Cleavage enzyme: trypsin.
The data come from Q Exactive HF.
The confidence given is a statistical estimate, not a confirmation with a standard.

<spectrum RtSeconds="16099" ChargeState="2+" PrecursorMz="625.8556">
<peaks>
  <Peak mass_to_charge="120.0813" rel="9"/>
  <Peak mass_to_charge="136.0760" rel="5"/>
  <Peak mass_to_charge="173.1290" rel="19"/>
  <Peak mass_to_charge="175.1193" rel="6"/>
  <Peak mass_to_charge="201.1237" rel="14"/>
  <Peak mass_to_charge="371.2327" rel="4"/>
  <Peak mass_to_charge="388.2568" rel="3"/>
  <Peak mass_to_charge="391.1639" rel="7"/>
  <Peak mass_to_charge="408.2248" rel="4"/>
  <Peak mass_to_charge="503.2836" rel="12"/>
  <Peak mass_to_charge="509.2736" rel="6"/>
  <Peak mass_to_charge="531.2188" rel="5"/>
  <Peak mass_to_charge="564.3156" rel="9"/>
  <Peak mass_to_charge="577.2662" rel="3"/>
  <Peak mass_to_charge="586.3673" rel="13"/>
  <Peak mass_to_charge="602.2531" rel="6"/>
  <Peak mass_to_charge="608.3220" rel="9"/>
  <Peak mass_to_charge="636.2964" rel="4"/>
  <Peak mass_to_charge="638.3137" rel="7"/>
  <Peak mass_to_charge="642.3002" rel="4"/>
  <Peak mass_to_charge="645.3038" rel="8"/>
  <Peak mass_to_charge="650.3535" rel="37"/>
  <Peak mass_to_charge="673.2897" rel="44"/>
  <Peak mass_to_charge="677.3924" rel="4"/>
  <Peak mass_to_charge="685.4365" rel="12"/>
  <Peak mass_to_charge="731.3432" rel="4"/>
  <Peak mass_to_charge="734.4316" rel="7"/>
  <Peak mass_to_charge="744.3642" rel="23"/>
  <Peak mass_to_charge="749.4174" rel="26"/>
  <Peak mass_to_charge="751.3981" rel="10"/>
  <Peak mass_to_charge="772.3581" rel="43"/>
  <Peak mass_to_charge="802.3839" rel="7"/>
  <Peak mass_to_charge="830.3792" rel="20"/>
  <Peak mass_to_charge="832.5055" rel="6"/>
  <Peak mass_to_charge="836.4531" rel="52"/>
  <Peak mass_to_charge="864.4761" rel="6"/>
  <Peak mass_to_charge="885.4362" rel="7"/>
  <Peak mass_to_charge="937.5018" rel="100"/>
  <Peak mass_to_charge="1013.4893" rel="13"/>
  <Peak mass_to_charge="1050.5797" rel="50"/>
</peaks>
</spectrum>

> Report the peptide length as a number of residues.
Residue count: 11.

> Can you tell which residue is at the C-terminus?
That is lysine (K).

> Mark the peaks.
388.2568 y3+, 503.2836 y4+, 650.3535 y5+, 749.4174 y6+, 836.4531 y7+, 937.5018 y8+, 1050.5797 y9+, 201.1237 b2+, 371.2327 y3-NH3+, 173.1290 a2+, 391.1639 int FDQ, 120.0813 imm. F

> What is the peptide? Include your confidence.
SLLTSVFDQLK
Confidence: 99%
Further peaks fit a co-eluting peptide: RGSDDAAVLQILETFNK, charge 3, m/z 626.33; its peaks: 408.2248 y3+, 509.2736 y4+, 531.2188 b5+, 602.2531 b6+, 638.3137 y5+, 673.2897 b7+, 751.3981 y6+, 772.3581 b8+